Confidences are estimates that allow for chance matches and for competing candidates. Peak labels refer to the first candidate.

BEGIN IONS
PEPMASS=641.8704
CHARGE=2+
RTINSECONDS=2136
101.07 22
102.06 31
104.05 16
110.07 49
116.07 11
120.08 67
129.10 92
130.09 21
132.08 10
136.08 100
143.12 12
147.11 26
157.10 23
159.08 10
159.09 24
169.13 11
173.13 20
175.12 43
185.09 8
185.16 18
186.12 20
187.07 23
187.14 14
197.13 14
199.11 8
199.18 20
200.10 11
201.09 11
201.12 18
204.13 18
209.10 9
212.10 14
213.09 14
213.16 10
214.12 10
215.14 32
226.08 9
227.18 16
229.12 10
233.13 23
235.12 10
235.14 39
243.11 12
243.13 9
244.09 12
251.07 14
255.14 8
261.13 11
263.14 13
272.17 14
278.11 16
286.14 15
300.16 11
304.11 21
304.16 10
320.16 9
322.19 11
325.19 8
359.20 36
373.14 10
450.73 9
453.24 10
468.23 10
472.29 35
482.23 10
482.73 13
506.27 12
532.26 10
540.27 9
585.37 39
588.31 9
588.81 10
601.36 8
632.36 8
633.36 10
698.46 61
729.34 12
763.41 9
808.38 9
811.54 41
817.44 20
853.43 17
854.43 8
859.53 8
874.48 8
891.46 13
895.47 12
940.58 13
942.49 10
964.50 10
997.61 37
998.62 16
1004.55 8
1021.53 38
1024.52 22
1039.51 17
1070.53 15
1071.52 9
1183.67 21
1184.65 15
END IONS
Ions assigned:
175.12 y1 +R
272.17 y2 +P
359.20 y3 +S
472.29 y4 +I
585.37 y5 +L
698.46 y6 +L
811.54 y7 +I
940.58 y8 +E
997.61 y9 +G
1183.67 y11 +GE
157.10 b2 +VG
286.14 b3 +E
255.14 y2-NH3
129.10 a2
633.36 precursor-NH3++
226.08 int. GEG-H2O
244.09 int. GEG
300.16 int. GEI
373.14 int. GEGE
102.06 immonium E
Top candidate: VGEGEILLISPR
Confidence: secure, 99%
Modified residues: none; Molecular formula: C57H99N15O18; Explained intensity: 30%; Cleavages seen: 11 of 11; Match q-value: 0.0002; Observed mass: 1281.726 Da; Residues the ladder does not order: none

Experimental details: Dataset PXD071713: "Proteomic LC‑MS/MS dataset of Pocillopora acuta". The sample was prepared from Pocillopora acuta. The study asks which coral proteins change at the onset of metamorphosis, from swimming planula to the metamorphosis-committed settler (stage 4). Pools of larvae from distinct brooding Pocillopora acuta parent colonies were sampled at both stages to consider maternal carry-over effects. The sample: material: whole larvae (pool of 10); time: planula larva. Digestion was done with trypsin. Data were collected with HCD fragmentation on Q Exactive HF.